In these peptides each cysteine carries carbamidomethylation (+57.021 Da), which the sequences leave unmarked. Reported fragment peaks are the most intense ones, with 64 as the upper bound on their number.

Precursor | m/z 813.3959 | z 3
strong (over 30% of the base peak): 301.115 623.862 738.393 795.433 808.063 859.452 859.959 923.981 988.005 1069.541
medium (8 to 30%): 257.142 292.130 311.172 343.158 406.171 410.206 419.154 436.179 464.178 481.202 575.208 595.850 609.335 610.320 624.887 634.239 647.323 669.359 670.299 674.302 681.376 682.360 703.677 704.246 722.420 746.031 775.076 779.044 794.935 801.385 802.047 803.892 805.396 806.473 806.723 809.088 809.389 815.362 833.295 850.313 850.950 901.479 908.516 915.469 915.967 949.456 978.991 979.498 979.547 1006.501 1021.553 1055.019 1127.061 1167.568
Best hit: DANYQEEINDGPLASVLYGNKK, probability 99%
Modifications: none | Elemental formula: C106H164N28O38 | Mass error: -4.2 ppm | Matched intensity: 64% | Cleavages seen: 12 of 21 | Precursor neutral mass: 2437.166 Da | Order not shown by the fragments: D1-N3, G11-L13, S15-V16, Y18-K22
Fragment annotation:
292.130: YQ internal
301.115: b3
343.158: IND internal
406.171: NYQ internal
436.179: a4
464.178: b4
575.208: b5-NH3
609.335: y5
623.862: y12 2+
681.376: y13 2+
704.246: b6-NH3
722.420: y6
738.393: y14 2+
794.935: y15 2+
795.433: y15 2+ 13C
833.295: b7-NH3
850.313: b7
850.950: y16-NH3 2+
859.452: y16 2+
859.959: y16 2+ 13C
908.516: y8
915.469: y17-NH3 2+
915.967: y17-NH3 2+ 13C
923.981: y17 2+
978.991: y18-H2O 2+
979.498: y18-NH3 2+
979.547: y9
988.005: y18 2+
1069.541: y19 2+

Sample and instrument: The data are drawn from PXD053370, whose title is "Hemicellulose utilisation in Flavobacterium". Organism: Flavobacterium sp. F52. Sample details: strain: DSM2064 (UW101); material: whole cells; medium: minimal A medium with glucose. Enzymatic digestion was performed using trypsin. Measured on Orbitrap Fusion.